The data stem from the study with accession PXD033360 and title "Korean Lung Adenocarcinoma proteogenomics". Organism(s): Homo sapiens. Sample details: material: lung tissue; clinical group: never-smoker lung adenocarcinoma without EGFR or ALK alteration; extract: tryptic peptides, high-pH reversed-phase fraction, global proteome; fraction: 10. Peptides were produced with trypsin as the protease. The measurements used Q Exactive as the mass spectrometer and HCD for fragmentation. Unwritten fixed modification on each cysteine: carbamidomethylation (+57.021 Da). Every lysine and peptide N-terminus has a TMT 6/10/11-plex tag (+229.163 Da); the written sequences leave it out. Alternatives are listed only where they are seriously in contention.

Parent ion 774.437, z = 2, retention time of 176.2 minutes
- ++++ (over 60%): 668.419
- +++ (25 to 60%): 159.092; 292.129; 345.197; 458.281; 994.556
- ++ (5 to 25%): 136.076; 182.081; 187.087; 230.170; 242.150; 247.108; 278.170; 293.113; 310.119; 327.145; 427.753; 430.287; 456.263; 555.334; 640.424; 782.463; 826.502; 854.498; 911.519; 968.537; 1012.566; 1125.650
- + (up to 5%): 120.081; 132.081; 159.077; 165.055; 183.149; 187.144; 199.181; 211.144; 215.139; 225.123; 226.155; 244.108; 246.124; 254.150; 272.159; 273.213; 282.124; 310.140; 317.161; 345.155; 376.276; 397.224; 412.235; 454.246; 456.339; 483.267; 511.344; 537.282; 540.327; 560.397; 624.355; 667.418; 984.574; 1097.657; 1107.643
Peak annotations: {"182.081": "y1 +Y", "310.140": "y2 +Q", "345.197": "b1 +D", "458.281": "b2 +I", "555.334": "b3 +P", "668.419": "b4 +I", "854.498": "b5 +W", "911.519": "b6 +G", "1012.566": "b7 +T", "1125.650": "b8 +L", "292.129": "y2-H2O", "293.113": "y2-NH3", "994.556": "b7-H2O", "1107.643": "b8-H2O", "430.287": "a2", "640.424": "a4", "826.502": "a5", "984.574": "a7", "1097.657": "a8", "159.077": "internal GT", "183.149": "internal IP-CO", "187.144": "internal TL-CO", "211.144": "internal IP", "215.139": "internal TL", "242.150": "internal IQ", "244.108": "internal WG", "254.150": "internal GTL-H2O", "272.159": "internal GTL", "327.145": "internal WGT-H2O", "345.155": "internal WGT", "397.224": "internal PIW", "454.246": "internal PIWG", "136.076": "imm. Y", "159.092": "imm. W", "230.170": "cleaved tag"}
Peptide candidates:
  DIPIWGTLIQY - 0.99
Modifications: only the fixed ones
Calculated monoisotopic mass: 1546.8598 Da
Explained intensity: 81%
Cleavages seen: 10 of 10
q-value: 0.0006
Organism: Homo sapiens
Specificity: one end was not made by the enzyme